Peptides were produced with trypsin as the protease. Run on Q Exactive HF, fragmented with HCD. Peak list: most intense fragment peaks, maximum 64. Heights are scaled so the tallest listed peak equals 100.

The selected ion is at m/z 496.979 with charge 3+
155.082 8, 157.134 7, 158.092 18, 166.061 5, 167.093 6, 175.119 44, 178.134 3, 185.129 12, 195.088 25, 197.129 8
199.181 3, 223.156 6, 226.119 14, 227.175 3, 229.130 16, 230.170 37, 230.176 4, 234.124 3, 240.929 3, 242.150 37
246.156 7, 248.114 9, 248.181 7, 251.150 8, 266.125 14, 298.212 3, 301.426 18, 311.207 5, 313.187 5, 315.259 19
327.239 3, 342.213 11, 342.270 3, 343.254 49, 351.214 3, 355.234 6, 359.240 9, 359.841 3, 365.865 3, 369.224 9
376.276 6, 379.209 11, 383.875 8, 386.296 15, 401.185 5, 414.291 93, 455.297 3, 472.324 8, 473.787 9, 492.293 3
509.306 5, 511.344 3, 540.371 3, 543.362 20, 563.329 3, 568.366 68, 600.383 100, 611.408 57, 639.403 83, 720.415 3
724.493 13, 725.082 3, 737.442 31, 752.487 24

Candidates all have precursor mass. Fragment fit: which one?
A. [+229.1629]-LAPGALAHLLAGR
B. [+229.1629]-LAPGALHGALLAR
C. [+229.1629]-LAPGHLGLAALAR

Answer: B

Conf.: 99%
Labelled peaks: 155.082 is int PG; 157.134 is int AL-CO; 158.092 is y1-NH3; 167.093 is int HG-CO; 175.119 is y1; 185.129 is int AL; 195.088 is int HG; 199.181 is int LL-CO; 223.156 is int LH-CO; 226.119 is int APG; 227.175 is int LL; 229.130 is y2-NH3; 230.170 is whole tag; 242.150 is int GAL; 246.156 is y2; 251.150 is int LH; 266.125 is int HGA; 298.212 is int ALL; 315.259 is a1; 342.213 is y3-NH3; 343.254 is b1; 355.234 is int GALL; 359.240 is y3; 369.224 is y7++; 379.209 is int GALH; 386.296 is a2; 414.291 is b2; 455.297 is y4-NH3; 472.324 is y4; 473.787 is b8++; 509.306 is b9++; 511.344 is b3; 540.371 is a4; 543.362 is y5; 568.366 is b4; 600.383 is y6; 611.408 is a5; 639.403 is b5; 720.415 is y7-NH3; 724.493 is a6; 737.442 is y7; 752.487 is b6